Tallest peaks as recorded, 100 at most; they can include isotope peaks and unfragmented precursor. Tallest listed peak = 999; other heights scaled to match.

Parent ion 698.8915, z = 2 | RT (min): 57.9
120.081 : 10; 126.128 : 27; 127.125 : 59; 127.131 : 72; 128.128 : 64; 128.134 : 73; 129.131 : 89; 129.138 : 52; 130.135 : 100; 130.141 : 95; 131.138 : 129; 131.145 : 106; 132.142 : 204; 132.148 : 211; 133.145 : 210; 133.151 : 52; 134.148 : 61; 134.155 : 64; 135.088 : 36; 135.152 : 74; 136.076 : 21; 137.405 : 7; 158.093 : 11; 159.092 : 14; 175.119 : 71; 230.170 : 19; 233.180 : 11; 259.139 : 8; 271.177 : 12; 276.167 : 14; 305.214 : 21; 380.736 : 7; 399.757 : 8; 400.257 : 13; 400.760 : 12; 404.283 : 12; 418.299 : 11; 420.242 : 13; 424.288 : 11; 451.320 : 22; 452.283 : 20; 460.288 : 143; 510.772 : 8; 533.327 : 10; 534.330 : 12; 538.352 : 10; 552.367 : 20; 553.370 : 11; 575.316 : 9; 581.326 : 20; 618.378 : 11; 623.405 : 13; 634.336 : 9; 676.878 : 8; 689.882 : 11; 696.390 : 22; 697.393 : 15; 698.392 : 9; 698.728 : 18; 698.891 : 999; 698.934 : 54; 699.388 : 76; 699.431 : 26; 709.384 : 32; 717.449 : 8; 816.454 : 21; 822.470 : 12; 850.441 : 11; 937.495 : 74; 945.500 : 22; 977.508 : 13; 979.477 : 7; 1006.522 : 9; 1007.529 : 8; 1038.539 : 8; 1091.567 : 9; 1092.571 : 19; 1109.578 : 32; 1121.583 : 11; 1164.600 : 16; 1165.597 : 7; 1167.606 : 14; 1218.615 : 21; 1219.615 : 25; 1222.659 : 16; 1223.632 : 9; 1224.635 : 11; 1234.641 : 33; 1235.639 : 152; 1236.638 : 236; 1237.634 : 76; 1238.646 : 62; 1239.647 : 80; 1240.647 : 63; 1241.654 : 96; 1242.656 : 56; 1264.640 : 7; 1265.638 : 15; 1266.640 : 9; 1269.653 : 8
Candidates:
1) [TMTpro]-FEQLDTAIR [0.99]
Modified residues: a TMTpro tag on the N-terminus | Formula: C56[13C]7H102N14[15N]2O19 | Explained intensity: 68% | Cleavages seen: 8 of 8 | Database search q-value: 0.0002 | Species: Mus musculus | Precursor neutral mass: 1395.768 Da
Matched peaks:
ion	m/z
imm F	120.081
reporter ion	126.128
reporter ion	127.125
reporter ion	127.131
reporter ion	128.128
reporter ion	128.134
reporter ion	129.131
reporter ion	129.138
reporter ion	130.135
reporter ion	130.141
reporter ion	131.138
reporter ion	131.145
reporter ion	132.142
reporter ion	132.148
reporter ion	133.145
reporter ion	133.151
reporter ion	134.148
reporter ion	134.155
reporter ion	135.152
y1-NH3+	158.093
y1+	175.119
y2-NH3+	271.177
tag ion	305.214
a1+	424.288
b1+	452.283
y4+	460.288
y5+	575.316
b2+	581.326
prec-H2O++	689.882
prec++	698.891
prec++ M+1	699.388
b3+	709.384
y7+	816.454
b4+	822.470
b5+	937.495
y8+	945.500
b6+	1038.539
b7-H2O+	1091.567
b7+	1109.578
b8+	1222.659

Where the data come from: The sample under study is from Mus musculus. Sample details: extract: streptavidin-enriched biotinylated proteins; fraction: fraction 5. Cleavage enzyme: trypsin. The fragments were produced by HCD.